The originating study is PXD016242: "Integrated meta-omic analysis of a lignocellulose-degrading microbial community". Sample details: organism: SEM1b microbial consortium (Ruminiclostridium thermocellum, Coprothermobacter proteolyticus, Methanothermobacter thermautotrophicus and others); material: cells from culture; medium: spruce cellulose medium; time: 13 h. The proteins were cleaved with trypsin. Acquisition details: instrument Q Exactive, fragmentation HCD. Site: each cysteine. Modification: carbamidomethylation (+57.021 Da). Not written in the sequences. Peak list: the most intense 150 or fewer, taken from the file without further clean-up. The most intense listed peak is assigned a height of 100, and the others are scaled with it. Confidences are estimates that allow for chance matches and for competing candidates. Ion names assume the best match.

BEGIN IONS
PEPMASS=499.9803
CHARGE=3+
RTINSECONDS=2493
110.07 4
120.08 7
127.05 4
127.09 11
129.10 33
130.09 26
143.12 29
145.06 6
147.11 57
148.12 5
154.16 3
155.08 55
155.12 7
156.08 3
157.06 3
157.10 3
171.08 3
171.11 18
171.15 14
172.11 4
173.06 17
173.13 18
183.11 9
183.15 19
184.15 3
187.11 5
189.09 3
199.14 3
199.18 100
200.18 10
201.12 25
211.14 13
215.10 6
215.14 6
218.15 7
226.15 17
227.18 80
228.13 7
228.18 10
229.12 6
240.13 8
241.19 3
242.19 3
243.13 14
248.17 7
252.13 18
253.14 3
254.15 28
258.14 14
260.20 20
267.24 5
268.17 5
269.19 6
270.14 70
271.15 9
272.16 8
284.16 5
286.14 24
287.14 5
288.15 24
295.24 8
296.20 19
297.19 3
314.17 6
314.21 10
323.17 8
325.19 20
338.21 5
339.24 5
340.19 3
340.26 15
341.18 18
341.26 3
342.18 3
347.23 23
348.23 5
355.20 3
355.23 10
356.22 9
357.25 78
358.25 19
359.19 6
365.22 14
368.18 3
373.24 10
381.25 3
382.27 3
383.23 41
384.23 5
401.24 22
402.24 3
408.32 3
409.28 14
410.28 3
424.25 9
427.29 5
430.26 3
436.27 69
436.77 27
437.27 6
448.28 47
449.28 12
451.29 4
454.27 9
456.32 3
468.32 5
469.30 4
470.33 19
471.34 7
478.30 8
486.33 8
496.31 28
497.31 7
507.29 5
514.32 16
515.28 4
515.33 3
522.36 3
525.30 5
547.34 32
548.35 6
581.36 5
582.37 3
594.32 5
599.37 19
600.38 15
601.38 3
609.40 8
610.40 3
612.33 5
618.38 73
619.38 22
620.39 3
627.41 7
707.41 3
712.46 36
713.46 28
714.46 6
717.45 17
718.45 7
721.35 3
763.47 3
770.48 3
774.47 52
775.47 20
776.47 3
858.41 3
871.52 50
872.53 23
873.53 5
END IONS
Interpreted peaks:
  127.09 internal PG-CO
  129.10 y1-H2O+
  130.09 y1-NH3+
  143.12 internal VA-CO
  147.11 y1+
  148.12 y1+ isotope
  155.08 internal PG
  156.08 internal PG isotope
  157.10 internal GV
  171.08 internal TS-H2O
  171.11 internal VA
  173.13 internal LS-CO
  183.11 internal LS-H2O
  183.15 internal LP-CO
  184.15 internal LP-CO isotope
  189.09 internal TS
  199.18 a2+
  200.18 a2+ isotope
  201.12 internal LS
  211.14 internal LP
  227.18 b2+
  228.13 internal GVA
  228.18 b2+ isotope
  242.19 y2-H2O+
  254.15 internal PGV
  260.20 y2+
  268.17 internal LPG
  270.14 internal LSS-H2O
  271.15 internal LSS-H2O isotope
  272.16 internal AVT
  288.15 internal LSS
  296.20 internal LLS-H2O
  314.21 internal LLS
  325.19 internal PGVA
  340.26 b3+
  341.26 b3+ isotope
  347.23 y3+
  348.23 y3+ isotope
  355.20 internal SLPG
  359.19 internal AVTS
  401.24 internal LLSS
  402.24 internal LLSS isotope
  409.28 b4-H2O+
  410.28 b4-H2O+ isotope
  424.25 internal PGVAV
  427.29 b4+
  430.26 y4-H2O+
  436.27 y9++
  436.77 y9++ isotope
  437.27 y9++ 2nd isotope
  448.28 y4+
  449.28 y4+ isotope
  486.33 a5+
  496.31 b5-H2O+
  497.31 b5-H2O+ isotope
  514.32 b5+
  515.33 b5+ isotope
  525.30 internal PGVAVT
  547.34 y5+
  548.35 y5+ isotope
  609.40 b6-H2O+
  610.40 b6-H2O+ isotope
  618.38 y6+
  619.38 y6+ isotope
  620.39 y6+ 2nd isotope
  627.41 b6+
  717.45 y7+
  718.45 y7+ isotope
  763.47 b8-H2O+
  774.47 y8+
  775.47 y8+ isotope
  776.47 y8+ 2nd isotope
  871.52 y9+
  872.53 y9+ isotope
  873.53 y9+ 2nd isotope
Top candidate: ILLSSLPGVAVTSIK, 0.99
Modified residues: none
Theoretical neutral mass: 1496.9178 Da
Precursor mass error: +0.9 ppm
Intensity explained: 67%
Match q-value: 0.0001
Organism: Acetivibrio thermocellus
Observed mass: 1496.919 Da